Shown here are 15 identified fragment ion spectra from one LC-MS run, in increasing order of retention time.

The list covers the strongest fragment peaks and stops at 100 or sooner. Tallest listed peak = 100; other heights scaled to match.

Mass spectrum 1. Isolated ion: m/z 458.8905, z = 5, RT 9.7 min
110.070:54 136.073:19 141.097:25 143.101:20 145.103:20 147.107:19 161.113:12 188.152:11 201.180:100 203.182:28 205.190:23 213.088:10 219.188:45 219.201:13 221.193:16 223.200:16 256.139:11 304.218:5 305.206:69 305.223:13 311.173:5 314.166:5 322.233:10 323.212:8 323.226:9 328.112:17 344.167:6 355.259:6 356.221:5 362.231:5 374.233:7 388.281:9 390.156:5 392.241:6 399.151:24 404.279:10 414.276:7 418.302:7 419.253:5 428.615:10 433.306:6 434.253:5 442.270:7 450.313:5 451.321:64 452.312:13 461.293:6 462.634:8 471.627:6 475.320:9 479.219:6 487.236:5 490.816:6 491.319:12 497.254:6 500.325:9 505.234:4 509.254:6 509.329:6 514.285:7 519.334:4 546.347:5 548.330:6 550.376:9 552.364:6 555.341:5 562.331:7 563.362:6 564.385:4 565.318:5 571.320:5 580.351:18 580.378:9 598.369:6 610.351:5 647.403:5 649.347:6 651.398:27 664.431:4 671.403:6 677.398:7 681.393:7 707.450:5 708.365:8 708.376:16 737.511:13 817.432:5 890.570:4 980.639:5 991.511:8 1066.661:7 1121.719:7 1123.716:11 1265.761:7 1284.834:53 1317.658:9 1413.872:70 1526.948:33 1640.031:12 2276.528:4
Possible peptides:
1. (+304.21)-K(+304.21)K(+304.21)DEIIAEK(+304.21) - near certain, 99%
Residues the ladder does not order: K2-D3
Assignments: y(4)-NH3 2+ 374.233, y(1)-H2O 433.306, y(1) 451.321, y(2) 580.351, y(3) 651.398, b(4) 2+ 707.450, b(1) 737.511, b(3) 1284.834, b(4) 1413.872, b(5) 1526.948, b(6) 1640.031

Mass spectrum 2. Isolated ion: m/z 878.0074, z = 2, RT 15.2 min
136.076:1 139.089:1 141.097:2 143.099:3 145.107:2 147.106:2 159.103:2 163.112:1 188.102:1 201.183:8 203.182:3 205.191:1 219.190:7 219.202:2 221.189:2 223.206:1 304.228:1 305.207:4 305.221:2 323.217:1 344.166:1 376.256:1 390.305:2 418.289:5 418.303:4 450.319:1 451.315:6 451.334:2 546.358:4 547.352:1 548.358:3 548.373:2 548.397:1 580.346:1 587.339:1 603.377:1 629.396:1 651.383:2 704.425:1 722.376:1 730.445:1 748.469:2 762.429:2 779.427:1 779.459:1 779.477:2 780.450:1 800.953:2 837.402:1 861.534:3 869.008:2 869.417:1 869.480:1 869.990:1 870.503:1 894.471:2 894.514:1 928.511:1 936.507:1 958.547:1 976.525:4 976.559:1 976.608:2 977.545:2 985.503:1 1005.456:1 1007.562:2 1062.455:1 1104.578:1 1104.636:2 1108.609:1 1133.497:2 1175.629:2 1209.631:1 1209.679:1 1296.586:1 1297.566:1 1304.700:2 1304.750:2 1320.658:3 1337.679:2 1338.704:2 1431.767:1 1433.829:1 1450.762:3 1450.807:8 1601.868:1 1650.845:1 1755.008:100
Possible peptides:
1. (+304.21)-LQTTIDQAEK(+304.21) - very likely, 90%
Residues the ladder does not order: A8-E9
Assignments: a(1) 390.305, b(1) 418.303, y(1) 451.315, b(2) 546.358, b(3)-H2O 629.396, b(4)-H2O 730.445, y(4)-NH3 762.429, y(4) 779.459, b(5) 861.534, precursor-H2O 2+ 869.008, precursor-NH3 2+ 869.480, y(5) 894.471, b(6)-H2O 958.547, b(6) 976.559, y(6) 1007.562, b(7) 1104.636, y(7) 1108.609, y(8) 1209.679, b(9) 1304.700, precursor 1755.008

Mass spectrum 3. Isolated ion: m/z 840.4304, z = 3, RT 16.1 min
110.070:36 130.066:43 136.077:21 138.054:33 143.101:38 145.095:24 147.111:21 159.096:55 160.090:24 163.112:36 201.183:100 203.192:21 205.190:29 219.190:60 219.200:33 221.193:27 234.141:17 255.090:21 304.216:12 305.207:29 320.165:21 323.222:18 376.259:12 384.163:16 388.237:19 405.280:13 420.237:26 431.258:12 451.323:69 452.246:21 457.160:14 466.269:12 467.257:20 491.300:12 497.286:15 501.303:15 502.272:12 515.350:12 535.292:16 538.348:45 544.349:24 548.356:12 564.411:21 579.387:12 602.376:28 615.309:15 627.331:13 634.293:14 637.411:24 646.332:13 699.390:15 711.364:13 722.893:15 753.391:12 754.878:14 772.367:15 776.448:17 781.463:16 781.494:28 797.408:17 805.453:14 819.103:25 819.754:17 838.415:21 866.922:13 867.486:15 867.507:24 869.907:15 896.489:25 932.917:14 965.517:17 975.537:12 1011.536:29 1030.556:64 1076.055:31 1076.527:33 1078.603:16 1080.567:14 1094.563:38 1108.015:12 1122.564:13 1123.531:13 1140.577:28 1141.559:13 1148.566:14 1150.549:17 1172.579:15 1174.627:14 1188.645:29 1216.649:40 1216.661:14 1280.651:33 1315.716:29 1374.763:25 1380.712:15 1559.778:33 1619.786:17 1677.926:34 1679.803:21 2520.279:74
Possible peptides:
1. (+304.21)-M(+15.99)RPPEYWVEDDGSVSK(+304.21) - near certain, 99%
Residues the ladder does not order: R2-Y6, G12-S13
Assignments: Y immonium 136.077, y(1) 451.323, b(1) 452.246, y(2) 538.348, b(2)-CH4SO 544.349, y(3) 637.411, b(9) 2+ 754.878, y(5) 781.463, b(11) 2+ 869.907, y(6) 896.489, b(13)-H2O 2+ 932.917, y(7) 1011.536, b(6)-CH4SO 1030.556, b(6) 1094.563, y(8)-H2O 1122.564, y(8)-NH3 1123.531, y(8) 1140.577, b(7)-CH4SO 1216.649, b(7) 1280.651, b(8)-CH4SO 1315.716, b(10)-CH4SO 1559.778

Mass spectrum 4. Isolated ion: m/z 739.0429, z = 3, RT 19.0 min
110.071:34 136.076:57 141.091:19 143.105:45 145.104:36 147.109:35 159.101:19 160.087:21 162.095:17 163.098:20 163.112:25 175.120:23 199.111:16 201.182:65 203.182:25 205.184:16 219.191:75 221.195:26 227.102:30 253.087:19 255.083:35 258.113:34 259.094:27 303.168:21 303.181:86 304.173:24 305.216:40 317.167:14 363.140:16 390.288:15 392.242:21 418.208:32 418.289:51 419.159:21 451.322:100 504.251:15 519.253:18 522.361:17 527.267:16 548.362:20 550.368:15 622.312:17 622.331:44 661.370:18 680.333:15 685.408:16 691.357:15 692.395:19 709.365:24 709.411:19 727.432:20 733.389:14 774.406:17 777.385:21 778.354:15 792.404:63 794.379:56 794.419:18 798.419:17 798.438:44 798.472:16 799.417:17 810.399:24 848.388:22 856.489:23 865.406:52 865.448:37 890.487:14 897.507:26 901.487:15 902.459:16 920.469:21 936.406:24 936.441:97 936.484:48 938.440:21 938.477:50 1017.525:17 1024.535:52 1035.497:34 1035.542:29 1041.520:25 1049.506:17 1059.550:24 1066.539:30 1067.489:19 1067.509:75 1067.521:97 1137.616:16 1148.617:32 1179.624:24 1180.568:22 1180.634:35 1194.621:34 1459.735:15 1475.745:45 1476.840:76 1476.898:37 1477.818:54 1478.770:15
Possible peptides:
1. (+304.21)-STESTQELVAANYVDQR - near certain, 99%
Residues the ladder does not order: T2-E3, Y13-V14
Assignments: Y immonium 136.076, y(1) 175.120, y(2) 303.181, b(1) 392.242, y(3) 418.208, b(3) 622.331, y(5) 680.333, b(4)-H2O 691.357, b(4) 709.365, b(5)-H2O 792.404, y(6) 794.379, b(5) 810.399, y(7)-NH3 848.388, y(7) 865.406, b(6)-H2O 920.469, y(8) 936.441, b(6) 938.477, y(9)-H2O 1017.525, y(9) 1035.542, b(7)-H2O 1049.506, b(7) 1067.521, y(10) 1148.617

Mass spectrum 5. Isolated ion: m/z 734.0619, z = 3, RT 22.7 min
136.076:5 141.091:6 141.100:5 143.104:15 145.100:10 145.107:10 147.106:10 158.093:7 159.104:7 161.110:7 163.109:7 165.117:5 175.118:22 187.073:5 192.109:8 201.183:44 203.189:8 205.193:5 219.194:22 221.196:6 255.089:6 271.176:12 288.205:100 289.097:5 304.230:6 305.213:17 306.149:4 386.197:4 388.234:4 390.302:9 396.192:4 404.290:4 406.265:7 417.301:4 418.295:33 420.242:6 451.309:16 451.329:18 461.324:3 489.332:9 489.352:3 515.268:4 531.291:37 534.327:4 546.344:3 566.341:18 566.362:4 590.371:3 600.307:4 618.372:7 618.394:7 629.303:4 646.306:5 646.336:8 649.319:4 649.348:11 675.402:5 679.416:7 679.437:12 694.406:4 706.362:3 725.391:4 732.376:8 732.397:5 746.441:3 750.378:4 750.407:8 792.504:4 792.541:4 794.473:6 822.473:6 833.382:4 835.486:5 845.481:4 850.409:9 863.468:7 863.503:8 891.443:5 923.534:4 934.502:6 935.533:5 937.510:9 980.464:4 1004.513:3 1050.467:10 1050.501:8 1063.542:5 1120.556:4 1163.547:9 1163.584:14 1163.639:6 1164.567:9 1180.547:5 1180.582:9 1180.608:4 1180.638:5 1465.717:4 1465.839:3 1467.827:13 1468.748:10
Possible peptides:
1. (+304.21)-TQDTLAEGC(+57.02)QLIDK(+304.21) - very likely, 90%
Residues the ladder does not order: G8-Q10, D13-K14
Assignments: cleaved tag 305.213, b(1) 406.265, b(2) 534.327, y(2) 566.341, b(3) 649.348, y(3) 679.437, b(4)-H2O 732.376, b(4) 750.407, y(4) 792.504, a(5) 835.486, b(5)-H2O 845.481, b(5) 863.468, b(6) 934.502, b(7) 1063.542

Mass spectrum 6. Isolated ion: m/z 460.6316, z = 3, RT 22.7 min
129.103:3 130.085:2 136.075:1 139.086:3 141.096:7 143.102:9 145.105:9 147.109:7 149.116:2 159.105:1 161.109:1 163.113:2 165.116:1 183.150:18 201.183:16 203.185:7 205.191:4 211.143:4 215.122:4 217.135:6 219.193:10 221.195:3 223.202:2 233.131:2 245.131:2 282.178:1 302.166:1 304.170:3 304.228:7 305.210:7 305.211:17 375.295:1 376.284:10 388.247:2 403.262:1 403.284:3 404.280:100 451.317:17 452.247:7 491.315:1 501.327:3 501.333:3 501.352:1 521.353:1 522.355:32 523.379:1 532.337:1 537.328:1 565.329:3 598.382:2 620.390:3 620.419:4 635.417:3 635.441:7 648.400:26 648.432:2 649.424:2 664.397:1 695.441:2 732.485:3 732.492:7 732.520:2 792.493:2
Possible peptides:
1. (+304.21)-VPFPIAK(+304.21) - near certain, 99%
Residues the ladder does not order: none
Assignments: PI-CO internal 183.150, PI internal 211.143, PIA internal 282.178, cleaved tag 305.211, a(1) 376.284, b(1) 404.280, y(1) 451.317, b(2) 501.333, y(2) 522.355, y(3) 635.441, b(3) 648.400, y(4) 732.492

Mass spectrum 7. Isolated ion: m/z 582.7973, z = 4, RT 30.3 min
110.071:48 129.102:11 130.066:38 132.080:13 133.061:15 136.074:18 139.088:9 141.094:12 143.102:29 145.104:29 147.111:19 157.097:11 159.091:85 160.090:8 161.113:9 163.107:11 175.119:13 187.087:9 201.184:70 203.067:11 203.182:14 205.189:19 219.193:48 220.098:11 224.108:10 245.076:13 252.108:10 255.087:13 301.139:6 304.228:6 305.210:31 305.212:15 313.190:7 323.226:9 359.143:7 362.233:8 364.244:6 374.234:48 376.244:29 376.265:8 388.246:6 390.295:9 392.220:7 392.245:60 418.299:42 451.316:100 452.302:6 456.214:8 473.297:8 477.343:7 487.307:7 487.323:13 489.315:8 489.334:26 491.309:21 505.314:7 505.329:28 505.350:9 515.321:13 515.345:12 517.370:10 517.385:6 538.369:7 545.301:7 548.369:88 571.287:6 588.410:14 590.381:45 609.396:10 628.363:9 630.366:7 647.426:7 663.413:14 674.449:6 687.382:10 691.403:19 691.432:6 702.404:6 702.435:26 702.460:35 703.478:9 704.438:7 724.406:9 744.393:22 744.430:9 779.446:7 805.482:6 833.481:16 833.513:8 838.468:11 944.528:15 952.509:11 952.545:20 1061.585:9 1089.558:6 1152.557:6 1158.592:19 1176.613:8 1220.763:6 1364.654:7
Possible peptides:
1. (+304.21)-SIWFNHSMGWDDPK(+304.21) - near certain, 99%
Residues the ladder does not order: M8-G9, W10-D12
Assignments: H immonium 110.071, W immonium 159.091, cleaved tag 305.210, a(1) 364.244, b(1) 392.245, y(1) 451.316, a(2) 477.343, b(2)-H2O 487.323, b(2) 505.329, b(6) 2+ 545.301, y(2) 548.369, a(3) 663.413, b(3) 691.403, b(4) 838.468, b(5) 952.509, b(6) 1089.558, y(7) 1152.557, b(7)-H2O 1158.592, b(7) 1176.613, b(9) 1364.654

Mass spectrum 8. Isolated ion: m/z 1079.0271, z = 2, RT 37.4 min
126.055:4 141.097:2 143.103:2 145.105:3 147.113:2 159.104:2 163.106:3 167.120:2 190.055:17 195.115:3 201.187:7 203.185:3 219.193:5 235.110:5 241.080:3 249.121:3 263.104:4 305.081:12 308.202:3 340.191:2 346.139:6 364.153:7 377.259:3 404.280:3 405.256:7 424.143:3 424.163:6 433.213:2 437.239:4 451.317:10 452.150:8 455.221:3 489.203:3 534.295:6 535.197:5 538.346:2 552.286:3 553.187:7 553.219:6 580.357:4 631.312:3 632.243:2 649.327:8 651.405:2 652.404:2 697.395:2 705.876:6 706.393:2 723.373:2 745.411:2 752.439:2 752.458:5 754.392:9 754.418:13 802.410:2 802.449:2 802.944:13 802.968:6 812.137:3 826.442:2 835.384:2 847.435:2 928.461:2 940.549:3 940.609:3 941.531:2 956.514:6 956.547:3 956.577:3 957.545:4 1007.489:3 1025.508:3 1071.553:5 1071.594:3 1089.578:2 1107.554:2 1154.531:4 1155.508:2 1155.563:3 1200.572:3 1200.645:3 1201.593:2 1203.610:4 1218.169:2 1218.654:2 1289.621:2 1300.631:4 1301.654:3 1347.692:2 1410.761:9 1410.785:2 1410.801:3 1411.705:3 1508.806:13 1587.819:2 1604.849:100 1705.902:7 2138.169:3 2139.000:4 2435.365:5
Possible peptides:
1. (+42.01)-M(+15.99)DFTPPPIEDGFTAEK(+304.21) - near certain, 99%
Residues the ladder does not order: P7-E9, G11-F12
Assignments: PP-CO internal 167.120, b(1) 190.055, PP internal 195.115, DF-CO internal 235.110, b(2)-CH4SO 241.080, DF internal 263.104, b(2) 305.081, DFT-H2O internal 346.139, DFT internal 364.153, PPIE internal 437.239, y(1) 451.317, b(3) 452.150, PPPIE internal 534.295, b(4) 553.187, y(2) 580.357, b(5)-H2O 632.243, y(3) 651.405, y(10) 2+ 705.876, y(11)-H2O 2+ 745.411, y(4) 752.439, y(11) 2+ 754.392, y(6) 956.547, y(7) 1071.553, y(10) 1410.761, y(12)-NH3 1587.819, y(12) 1604.849, y(13) 1705.902

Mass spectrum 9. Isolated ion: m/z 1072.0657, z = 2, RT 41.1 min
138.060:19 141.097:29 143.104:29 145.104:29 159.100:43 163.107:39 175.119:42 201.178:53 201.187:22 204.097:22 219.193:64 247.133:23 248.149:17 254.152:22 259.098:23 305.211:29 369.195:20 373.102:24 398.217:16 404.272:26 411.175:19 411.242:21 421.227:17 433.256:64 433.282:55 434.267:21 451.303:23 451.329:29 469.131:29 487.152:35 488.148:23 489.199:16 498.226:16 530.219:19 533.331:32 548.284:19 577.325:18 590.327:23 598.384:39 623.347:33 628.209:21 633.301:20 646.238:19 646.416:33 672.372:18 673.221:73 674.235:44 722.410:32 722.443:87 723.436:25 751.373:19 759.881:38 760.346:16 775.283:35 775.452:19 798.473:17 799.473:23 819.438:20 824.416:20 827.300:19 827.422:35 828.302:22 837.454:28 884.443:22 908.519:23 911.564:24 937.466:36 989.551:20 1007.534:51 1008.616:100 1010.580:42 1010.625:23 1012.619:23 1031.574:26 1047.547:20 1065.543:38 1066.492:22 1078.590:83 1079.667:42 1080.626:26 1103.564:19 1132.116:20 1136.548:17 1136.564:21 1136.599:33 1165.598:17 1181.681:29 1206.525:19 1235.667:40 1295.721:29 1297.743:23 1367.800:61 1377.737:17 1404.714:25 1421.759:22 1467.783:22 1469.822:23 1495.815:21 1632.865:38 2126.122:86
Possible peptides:
1. (+304.21)-QC(+57.02)SSGLQAVADVATYIR - very likely, 90%
Residues the ladder does not order: Q1-L6, V9-A10, A13-I16
Assignments: y(1) 175.119, cleaved tag 305.211, y(3)-H2O 433.256, y(5) 623.347, y(6) 722.410, y(7)-H2O 819.438, y(7) 837.454, b(6) 937.466, y(9)-H2O 989.551, y(9) 1007.534, b(7) 1065.543, y(10) 1078.590, b(8) 1136.564

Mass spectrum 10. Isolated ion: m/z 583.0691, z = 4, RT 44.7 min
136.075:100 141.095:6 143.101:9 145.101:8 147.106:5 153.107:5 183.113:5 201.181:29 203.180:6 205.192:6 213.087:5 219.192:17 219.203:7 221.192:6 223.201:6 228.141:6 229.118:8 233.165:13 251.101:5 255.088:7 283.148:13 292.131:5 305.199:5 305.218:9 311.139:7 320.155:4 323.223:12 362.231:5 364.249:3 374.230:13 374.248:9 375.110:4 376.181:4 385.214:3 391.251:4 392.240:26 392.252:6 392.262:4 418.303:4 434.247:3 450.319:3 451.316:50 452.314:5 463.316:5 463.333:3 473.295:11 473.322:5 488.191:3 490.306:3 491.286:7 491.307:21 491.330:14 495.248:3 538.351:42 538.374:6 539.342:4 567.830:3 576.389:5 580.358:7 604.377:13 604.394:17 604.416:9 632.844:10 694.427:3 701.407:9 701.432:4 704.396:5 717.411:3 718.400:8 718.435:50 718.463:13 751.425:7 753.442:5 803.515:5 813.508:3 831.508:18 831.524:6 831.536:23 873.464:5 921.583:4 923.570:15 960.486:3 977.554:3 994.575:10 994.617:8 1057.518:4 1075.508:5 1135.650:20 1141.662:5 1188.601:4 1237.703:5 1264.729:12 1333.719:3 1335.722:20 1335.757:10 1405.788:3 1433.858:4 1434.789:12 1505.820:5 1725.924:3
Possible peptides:
1. (+304.21)-SVLNLYFLDSGDYSK(+304.21) - very likely, 90%
2. (+304.21)-SVLNLYFIDSGDYSK(+304.21) - long shot, 10%
Mass alone cannot separate the I and L versions.
Residues the ladder does not order: G11-D12
Assignments for the leading candidate: Y immonium 136.075, a(1) 364.249, DSGD internal 375.110, FLD internal 376.181, b(1) 392.240, y(1) 451.316, a(2) 463.316, b(2)-H2O 473.295, b(2) 491.307, y(2) 538.351, a(3) 576.389, b(3) 604.394, y(3) 701.407, b(4) 718.435, b(5)-H2O 813.508, b(5) 831.524, y(5) 873.464, y(6) 960.486, b(6)-NH3 977.554, b(6) 994.575, y(7)-H2O 1057.518, y(7) 1075.508, b(7) 1141.662, y(8) 1188.601, b(8)-NH3 1237.703

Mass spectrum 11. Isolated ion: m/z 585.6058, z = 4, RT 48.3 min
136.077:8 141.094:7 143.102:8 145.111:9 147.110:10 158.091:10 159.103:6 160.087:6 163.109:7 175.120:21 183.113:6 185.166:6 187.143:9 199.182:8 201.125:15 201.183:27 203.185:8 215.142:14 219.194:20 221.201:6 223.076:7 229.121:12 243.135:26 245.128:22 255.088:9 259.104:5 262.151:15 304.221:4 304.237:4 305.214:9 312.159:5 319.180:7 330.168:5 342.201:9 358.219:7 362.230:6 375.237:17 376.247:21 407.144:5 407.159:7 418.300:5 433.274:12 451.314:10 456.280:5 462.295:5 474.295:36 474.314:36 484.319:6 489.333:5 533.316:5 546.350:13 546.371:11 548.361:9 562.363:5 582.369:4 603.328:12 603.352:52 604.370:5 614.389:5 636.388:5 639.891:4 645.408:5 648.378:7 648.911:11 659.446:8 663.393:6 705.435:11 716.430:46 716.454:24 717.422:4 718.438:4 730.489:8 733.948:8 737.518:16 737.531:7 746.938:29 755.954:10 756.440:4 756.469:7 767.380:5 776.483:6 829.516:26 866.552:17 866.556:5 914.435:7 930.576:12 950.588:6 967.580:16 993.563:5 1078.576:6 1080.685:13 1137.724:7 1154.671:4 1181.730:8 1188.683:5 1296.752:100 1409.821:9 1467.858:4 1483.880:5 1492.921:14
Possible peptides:
1. (+304.21)-K(+304.21)ETLTDLTIIEVLSR - near certain, 99%
Residues the ladder does not order: T3-L4
Assignments: y(1)-NH3 158.091, y(1) 175.120, LS-H2O internal 183.113, LS internal 201.125, IE internal 243.135, y(2)-NH3 245.128, y(2) 262.151, cleaved tag 305.214, LTD internal 330.168, IEV internal 342.201, y(3) 375.237, y(4) 474.295, b(5)-H2O 2+ 582.369, y(5) 603.352, b(6)-H2O 2+ 639.891, b(7) 2+ 705.435, y(6) 716.430, b(1) 737.518, b(8)-H2O 2+ 746.938, b(8) 2+ 755.954, y(7) 829.516, b(2) 866.556, y(8) 930.576, b(3)-NH3 950.588, b(4) 1080.685, b(5) 1181.730, b(6) 1296.752, b(7) 1409.821

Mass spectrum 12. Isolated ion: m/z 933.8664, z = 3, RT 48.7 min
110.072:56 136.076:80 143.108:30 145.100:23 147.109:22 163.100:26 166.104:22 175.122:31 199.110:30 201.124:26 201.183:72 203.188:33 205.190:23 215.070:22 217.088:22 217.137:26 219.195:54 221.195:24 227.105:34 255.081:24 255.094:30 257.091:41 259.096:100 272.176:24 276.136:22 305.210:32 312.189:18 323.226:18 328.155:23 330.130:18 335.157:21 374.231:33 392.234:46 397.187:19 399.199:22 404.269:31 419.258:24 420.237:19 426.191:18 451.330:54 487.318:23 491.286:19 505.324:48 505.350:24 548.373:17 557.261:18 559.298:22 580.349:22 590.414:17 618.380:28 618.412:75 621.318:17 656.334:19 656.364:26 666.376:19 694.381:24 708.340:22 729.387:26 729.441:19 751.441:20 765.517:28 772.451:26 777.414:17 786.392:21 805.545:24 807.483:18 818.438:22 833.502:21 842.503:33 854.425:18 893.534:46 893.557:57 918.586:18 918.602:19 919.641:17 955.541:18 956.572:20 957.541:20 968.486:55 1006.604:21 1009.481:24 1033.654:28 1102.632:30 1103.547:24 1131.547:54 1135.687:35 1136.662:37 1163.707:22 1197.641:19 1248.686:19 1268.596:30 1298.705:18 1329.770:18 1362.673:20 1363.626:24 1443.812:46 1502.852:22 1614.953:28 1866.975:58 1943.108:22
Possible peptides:
1. (+304.21)-SLLFQIEYPEIEDLTK(+304.21)PR - near certain, 99%
Residues the ladder does not order: S1-L2, F4-Q5, P9-D13, L14-K16
Assignments: Y immonium 136.076, y(1) 175.122, y(2) 272.176, cleaved tag 305.210, b(2)-H2O 487.318, b(2) 505.324, a(3) 590.414, b(3) 618.412, y(9)-NH3 2+ 694.381, y(10) 2+ 751.441, b(5) 893.534, y(5) 918.602, b(6) 1006.604, b(7) 1135.687, b(8) 1298.705

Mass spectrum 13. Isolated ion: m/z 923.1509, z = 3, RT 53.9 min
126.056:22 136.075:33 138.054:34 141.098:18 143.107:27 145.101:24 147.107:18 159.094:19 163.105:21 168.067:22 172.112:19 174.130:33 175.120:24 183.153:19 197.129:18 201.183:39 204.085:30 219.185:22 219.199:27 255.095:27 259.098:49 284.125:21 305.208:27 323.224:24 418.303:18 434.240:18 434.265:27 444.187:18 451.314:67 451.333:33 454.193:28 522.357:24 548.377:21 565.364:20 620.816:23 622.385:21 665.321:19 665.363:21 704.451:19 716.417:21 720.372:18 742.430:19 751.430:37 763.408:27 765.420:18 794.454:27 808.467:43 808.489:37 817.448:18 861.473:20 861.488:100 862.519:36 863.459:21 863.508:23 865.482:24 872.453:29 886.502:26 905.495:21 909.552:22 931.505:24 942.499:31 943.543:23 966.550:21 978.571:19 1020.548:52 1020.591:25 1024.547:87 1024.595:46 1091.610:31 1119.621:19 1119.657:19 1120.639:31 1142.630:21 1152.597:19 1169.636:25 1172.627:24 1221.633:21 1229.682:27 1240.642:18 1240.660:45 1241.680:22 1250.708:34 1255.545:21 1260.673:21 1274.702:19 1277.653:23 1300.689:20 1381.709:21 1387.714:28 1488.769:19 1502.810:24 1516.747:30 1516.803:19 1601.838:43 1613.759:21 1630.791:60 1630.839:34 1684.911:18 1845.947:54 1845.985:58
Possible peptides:
1. (+304.21)-VRDETYTAFENIYPVLTEFR - very likely, 90%
Residues the ladder does not order: V1-T5, Y6-A8, P14-V15, L16-F19
Assignments: Y immonium 136.075, y(1) 175.120, b(8) 2+ 620.816, y(5) 665.363, y(7) 861.488, b(12) 2+ 872.453, b(5) 905.495, y(8) 1024.547, y(9)-H2O 1119.621, b(7)-NH3 1152.597, b(8) 1240.642, b(9) 1387.714, a(10) 1488.769, b(10) 1516.747, b(11)-NH3 1613.759, b(11) 1630.791

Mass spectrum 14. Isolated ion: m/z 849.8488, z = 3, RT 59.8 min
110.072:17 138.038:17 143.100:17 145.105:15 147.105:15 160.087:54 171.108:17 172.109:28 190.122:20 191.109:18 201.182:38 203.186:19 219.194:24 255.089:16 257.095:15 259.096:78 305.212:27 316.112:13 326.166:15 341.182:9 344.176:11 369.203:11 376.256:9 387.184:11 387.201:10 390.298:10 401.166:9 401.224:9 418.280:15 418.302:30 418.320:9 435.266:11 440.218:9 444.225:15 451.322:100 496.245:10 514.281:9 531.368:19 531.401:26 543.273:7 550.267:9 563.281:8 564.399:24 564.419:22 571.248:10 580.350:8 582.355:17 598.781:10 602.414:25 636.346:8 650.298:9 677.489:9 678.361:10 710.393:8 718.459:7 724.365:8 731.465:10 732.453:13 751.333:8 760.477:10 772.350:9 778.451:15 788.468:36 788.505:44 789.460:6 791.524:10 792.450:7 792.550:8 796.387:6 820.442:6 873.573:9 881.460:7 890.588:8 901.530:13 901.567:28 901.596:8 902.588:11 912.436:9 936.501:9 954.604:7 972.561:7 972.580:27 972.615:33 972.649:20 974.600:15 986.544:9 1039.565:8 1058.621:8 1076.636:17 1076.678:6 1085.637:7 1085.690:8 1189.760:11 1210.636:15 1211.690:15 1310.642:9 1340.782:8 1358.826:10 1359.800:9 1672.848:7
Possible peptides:
1. (+304.21)-IIAEGIALGTDIGEVNLLK(+304.21) - near certain, 99%
Residues the ladder does not order: I2-A3, G9-D11, G13-E14
Assignments: cleaved tag 305.212, a(1) 390.298, b(1) 418.302, y(1) 451.322, y(2) 564.399, b(3) 602.414, y(3) 677.489, b(4) 731.465, b(5) 788.468, y(4) 791.524, y(5)-NH3 873.573, y(5) 890.588, b(6) 901.567, b(7)-H2O 954.604, b(7) 972.615, y(7) 1076.678, b(8) 1085.690, y(8) 1189.760, b(11)-H2O 1340.782

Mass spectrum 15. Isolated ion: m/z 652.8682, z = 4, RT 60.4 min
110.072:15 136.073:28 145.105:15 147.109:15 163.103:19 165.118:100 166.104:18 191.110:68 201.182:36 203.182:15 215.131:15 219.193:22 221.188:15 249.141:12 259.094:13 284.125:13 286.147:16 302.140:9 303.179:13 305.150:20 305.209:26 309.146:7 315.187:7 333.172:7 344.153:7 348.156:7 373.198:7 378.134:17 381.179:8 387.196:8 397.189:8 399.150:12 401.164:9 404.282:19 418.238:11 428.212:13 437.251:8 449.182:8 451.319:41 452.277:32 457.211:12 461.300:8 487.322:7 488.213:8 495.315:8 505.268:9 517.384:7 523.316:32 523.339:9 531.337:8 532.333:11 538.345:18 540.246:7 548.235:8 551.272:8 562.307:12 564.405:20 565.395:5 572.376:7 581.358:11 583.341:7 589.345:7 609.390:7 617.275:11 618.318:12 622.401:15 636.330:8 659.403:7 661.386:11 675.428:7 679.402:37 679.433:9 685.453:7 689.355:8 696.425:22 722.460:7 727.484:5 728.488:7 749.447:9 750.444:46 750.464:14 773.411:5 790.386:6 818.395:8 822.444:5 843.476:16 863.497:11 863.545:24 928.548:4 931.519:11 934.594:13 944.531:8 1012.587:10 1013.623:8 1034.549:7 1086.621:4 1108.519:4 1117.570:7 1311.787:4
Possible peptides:
1. (+304.21)-FAVGALAFDDVSVAVDYLK(+304.21) - very likely, 90%
Residues the ladder does not order: V3-G4, A7-V13, A14-Y17
Assignments: y(1) 451.319, b(1) 452.277, a(2) 495.315, b(2) 523.316, y(2) 564.405, b(4)-H2O 661.386, b(4) 679.402, b(5) 750.444, b(6) 863.545, y(6) 1012.587, y(17)-H2O 2+ 1034.549

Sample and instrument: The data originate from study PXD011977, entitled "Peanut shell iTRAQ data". The biological source of the sample is Arachis hypogaea. Sample conditions: run type: fraction series; material: shell; extract: high-pH reversed-phase peptide fraction; itraq channels: mixed treatment conditions. Proteins were subjected to digestion with trypsin. Instrument: TripleTOF 5600.